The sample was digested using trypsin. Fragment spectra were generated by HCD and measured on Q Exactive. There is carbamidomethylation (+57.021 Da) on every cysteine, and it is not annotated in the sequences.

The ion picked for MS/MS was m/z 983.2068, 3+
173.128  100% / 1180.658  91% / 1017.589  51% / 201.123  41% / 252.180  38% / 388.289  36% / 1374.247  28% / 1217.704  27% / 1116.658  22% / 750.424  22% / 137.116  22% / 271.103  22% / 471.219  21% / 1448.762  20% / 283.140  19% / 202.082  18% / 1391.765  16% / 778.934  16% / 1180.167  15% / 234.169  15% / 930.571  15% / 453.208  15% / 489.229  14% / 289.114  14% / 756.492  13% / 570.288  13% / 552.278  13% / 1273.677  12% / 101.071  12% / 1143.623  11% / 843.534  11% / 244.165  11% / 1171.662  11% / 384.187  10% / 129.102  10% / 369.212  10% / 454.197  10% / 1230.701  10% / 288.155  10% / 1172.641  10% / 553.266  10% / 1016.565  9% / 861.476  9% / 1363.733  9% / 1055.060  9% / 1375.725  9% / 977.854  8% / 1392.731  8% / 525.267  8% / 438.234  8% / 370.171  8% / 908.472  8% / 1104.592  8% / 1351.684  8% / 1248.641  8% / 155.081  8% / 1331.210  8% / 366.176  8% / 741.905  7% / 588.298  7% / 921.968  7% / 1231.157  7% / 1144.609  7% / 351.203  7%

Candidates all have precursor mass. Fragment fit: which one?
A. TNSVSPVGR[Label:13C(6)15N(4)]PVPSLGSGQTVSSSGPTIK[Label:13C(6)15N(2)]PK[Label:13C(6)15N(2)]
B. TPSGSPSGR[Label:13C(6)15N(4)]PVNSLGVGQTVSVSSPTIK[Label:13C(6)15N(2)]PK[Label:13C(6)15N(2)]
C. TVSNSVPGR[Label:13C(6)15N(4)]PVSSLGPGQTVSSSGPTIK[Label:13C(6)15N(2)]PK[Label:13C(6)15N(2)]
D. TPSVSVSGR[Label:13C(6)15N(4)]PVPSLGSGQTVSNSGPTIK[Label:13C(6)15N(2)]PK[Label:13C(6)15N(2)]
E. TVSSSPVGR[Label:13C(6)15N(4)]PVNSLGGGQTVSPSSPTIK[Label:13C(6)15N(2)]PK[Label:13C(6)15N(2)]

C, i.e. TVSNSVPGR[Label:13C(6)15N(4)]PVSSLGPGQTVSSSGPTIK[Label:13C(6)15N(2)]PK[Label:13C(6)15N(2)].

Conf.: confident
Interpreted peaks: 173.128 = a2, 1180.658 = y24++, 1017.589 = y10, 201.123 = b2, 252.180 = y2, 388.289 = y3, 1374.247 = y28++, 1217.704 = y12, 1116.658 = y11, 750.424 = y15++, 137.116 = y1-H2O, 271.103 = internal SNS-H2O, 471.219 = b5-H2O, 1448.762 = b15, 283.140 = internal PGQ, 202.082 = internal SN, 778.934 = y16++, 234.169 = y2-H2O, 489.229 = b5, 289.114 = internal SNS, 756.492 = y7, 570.288 = b6-H2O, 101.071 = imm. Q, 1171.662 = y24-H2O++, 384.187 = b4-H2O, 369.212 = internal GPTI, 288.155 = b3, 155.081 = internal PG, 741.905 = y15-NH3++, 588.298 = b6